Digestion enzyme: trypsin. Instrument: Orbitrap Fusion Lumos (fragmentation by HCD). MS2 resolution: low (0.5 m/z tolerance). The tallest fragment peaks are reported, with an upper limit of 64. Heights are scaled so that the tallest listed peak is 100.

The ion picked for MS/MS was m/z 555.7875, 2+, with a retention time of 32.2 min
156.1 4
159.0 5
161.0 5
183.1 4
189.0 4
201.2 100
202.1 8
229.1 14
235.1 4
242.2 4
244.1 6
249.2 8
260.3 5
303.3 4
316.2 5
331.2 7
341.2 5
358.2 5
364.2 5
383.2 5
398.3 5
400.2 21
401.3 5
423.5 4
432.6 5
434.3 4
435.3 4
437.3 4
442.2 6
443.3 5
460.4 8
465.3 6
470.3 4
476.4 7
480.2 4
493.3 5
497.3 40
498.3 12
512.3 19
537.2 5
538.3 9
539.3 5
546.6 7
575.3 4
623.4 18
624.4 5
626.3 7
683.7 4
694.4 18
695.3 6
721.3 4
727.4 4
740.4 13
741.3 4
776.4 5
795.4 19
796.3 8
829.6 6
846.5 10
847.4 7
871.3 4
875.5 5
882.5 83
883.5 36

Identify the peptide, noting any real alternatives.
DISTAYEALK, 99%

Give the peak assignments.
201.2	a2
229.1	b2
242.2	y2-18
260.3	y2
316.2	b3
331.2	y3
400.2	b4-17
401.3	b4-17+i
470.3	b5-18
623.4	y5
624.4	y5+i
694.4	y6
695.3	y6+i
795.4	y7
796.3	y7+i
882.5	y8
883.5	y8+i